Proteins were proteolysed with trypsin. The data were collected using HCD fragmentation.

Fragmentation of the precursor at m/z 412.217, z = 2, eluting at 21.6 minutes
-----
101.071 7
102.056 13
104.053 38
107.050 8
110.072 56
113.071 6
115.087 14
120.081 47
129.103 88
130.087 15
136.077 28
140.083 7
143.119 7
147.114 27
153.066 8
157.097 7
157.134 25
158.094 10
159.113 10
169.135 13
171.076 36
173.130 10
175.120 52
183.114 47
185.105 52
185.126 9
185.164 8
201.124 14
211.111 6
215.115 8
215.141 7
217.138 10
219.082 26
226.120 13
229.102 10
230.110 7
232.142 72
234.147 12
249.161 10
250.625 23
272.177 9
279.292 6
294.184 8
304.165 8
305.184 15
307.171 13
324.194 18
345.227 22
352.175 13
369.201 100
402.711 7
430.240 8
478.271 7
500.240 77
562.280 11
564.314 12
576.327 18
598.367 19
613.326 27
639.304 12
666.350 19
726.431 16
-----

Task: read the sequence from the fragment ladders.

At charge 2+, a precursor m/z of 412.217 gives a neutral mass of 822.419 Da.

The y series goes from the C-terminus, and its starting value is water plus a proton (19.018):
y1 175.120: +156.102 = R
y2 232.142: +57.022 = G
y3 369.201: +137.059 = H
y4 500.240: +131.039 = M
y5 613.326: +113.086 = L/I
Between the last y ion and the whole peptide (MH+): 210.10 = a gap, left open

b ladder (N-terminus first), start = proton (1.007):
b? 211.111: +210.104 = a gap, left open
b? 324.194: +113.083 = L/I

Partial sequence: (210.104 Da)LMHGR. L is written for L/I.

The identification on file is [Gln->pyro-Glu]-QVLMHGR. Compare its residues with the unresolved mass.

Gap 210.104 -> [Gln->pyro-Glu]-QV (210.100)
Whole peptide: calculated 822.417 Da, measured 822.419.

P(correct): 99%
Explained peaks: imm(Q) (101.071), imm(M) (104.053), imm(H) (110.072), y1-NH3 (158.094), y1 (175.120), a2 (183.114), b2 (211.111), y2-NH3 (215.115), y2 (232.142), y4²⁺ (250.625), y5²⁺ (307.171), b3 (324.194), y3-NH3 (352.175), y3 (369.201), y4 (500.240), y5 (613.326)